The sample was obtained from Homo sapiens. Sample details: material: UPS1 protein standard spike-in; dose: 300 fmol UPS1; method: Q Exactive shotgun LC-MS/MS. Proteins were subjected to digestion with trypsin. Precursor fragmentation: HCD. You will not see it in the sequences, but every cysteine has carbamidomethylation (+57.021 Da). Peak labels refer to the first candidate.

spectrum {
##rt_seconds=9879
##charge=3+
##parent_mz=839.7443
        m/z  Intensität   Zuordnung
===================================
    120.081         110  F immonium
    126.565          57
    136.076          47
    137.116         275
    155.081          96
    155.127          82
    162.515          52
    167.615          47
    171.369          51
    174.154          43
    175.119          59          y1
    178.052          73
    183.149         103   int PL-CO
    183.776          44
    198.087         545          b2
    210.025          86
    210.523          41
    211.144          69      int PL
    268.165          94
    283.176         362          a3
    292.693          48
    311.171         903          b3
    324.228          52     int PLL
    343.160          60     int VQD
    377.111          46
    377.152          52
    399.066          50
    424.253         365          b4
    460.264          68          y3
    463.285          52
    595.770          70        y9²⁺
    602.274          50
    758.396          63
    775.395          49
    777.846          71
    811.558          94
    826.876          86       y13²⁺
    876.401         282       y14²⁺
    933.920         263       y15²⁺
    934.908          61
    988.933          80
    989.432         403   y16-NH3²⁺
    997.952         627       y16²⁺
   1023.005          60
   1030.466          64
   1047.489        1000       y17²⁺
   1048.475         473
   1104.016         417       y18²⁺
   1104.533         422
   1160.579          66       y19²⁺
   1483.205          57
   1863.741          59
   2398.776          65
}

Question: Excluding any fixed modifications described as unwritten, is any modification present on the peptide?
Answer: Yes, this peptide has carbamylation on the N-terminus.

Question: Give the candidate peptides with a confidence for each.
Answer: (+43.01)-GPLLVQDVVFTDEMAHFDRER [0.99]

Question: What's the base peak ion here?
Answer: The peak at m/z 1047.489 is assigned to y17²⁺, which represents the last 17 residues (VQDVVFTDEMAHFDRER), charge 2+.